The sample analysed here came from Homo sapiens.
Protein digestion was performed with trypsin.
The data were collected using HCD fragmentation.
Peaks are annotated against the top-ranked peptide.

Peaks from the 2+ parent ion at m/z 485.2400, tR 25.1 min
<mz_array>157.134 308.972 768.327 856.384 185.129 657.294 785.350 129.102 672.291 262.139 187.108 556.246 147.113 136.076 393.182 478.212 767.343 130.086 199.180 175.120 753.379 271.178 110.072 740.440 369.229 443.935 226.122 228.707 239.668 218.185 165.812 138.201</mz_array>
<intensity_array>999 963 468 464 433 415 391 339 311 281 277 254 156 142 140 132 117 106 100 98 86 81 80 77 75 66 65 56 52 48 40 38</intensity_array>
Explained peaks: 129.102 -> y(1)-H2O | 130.086 -> y(1)-NH3 | 136.076 -> imm(Y) | 147.113 -> y(1) | 157.134 -> a(2) | 185.129 -> b(2) | 262.139 -> y(2) | 393.182 -> y(3) | 556.246 -> y(4) | 657.294 -> y(5) | 767.343 -> y(6)-H2O | 768.327 -> y(6)-NH3 | 785.350 -> y(6) | 856.384 -> y(7)
Suggested sequence: LAQTYMDK
Conf.: 99%
Modifications: none
Calculated mass: 968.4637 Da
Mass error: +1.8 ppm
Taxon: Homo sapiens
Precursor neutral mass: 968.465 Da
Order not fixed by the main ion series: none